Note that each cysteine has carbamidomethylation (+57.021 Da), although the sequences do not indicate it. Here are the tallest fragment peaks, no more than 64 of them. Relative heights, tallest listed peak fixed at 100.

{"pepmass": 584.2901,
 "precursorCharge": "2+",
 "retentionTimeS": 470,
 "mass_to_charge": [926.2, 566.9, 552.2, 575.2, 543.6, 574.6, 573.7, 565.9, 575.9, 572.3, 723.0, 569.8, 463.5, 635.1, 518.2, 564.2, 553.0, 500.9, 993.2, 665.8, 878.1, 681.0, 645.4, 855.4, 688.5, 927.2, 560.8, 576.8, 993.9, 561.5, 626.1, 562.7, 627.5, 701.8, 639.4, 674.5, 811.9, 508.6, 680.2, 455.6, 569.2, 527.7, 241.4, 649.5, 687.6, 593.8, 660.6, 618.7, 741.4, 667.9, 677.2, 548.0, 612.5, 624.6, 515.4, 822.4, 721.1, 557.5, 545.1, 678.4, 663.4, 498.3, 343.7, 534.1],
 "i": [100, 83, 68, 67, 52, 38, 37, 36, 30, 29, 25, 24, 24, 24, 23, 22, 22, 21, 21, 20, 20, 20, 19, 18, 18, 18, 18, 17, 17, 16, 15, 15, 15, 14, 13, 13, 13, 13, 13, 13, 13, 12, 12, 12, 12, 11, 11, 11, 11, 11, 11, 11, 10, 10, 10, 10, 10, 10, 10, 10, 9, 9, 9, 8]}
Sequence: IQANM[Oxidation]NPAHR [very high, 99%]
Modified residues: oxidation on M5
Precursor error: +3.6 ppm
Bond coverage: 4 of 9
Protein: Peptide chain release factor 3 (prfC, A0A2T5IQZ9)
Protein positions: 303-312
Observed mass: 1166.566 Da
Order not shown by the fragments: M5-R10
Fragment annotation: 926.2 (y8); 575.2 (prec-18^2); 855.4 (y7); 927.2 (y8 M+1); 527.7 (y9^2); 741.4 (y6)

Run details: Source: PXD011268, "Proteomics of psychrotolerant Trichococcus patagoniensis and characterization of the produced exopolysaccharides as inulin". The sample originates from Trichococcus patagoniensis. The sample: strain: DSM 18806T; material: cells; treatment: growth at 30 °C; extract: French press lysate, in-gel tryptic digest; fraction: gel slice a. Digestion enzyme: trypsin. Peptides were fragmented with CID and the spectra were recorded on LTQ Orbitrap. The fragment scans are low resolution (about ±0.5 m/z).